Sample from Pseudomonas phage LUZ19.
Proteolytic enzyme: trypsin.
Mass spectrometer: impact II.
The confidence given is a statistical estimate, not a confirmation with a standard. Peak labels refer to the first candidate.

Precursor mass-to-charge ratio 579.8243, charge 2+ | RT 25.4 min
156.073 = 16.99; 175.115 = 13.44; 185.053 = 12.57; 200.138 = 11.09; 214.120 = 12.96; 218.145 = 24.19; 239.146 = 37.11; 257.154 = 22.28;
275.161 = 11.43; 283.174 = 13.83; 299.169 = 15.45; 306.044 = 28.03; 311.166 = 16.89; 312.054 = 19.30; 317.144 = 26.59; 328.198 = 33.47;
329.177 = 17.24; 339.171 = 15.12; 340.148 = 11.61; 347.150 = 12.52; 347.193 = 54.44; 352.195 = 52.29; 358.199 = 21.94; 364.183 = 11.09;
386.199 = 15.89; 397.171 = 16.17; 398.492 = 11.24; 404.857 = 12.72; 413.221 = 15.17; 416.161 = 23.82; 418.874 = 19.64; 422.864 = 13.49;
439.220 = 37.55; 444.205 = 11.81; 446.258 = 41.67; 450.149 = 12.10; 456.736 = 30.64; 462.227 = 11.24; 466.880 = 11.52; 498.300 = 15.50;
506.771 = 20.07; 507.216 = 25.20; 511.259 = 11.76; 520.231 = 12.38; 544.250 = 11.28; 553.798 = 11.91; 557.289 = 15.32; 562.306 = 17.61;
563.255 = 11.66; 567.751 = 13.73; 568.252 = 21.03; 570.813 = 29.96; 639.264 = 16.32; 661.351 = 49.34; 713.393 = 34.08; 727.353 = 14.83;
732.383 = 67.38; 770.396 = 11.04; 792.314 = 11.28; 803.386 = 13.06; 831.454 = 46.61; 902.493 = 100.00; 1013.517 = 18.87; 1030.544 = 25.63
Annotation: 200.138 y2-H2O | 239.146 b2-H2O | 299.169 int(QAV) | 311.166 b3-NH3 | 328.198 b3 | 329.177 y3-H2O | 347.193 y3 | 386.199 int(VASQ) | 444.205 int(SQVE) | 446.258 y4 | 498.300 b5 | 506.771 b10++ | 557.289 y5-NH3 | 570.813 precursor-H2O++ | 661.351 y6 | 713.393 b7 | 732.383 y7 | 831.454 y8 | 902.493 y9 | 1013.517 y10-NH3 | 1030.544 y10
Proposed peptide: KQAVASQVEAK, 0.99
Chemical formula: C49H87N15O17 | Calculated mass: 1157.6404 Da | Precursor mass error: -5.5 ppm | Share of listed intensity explained: 48% | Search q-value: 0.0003 | From protein: Internal virion protein (gp35, A9J7C2) | Protein positions: 63-73 | Residues whose order the peaks leave open: S6-Q7, E9-A10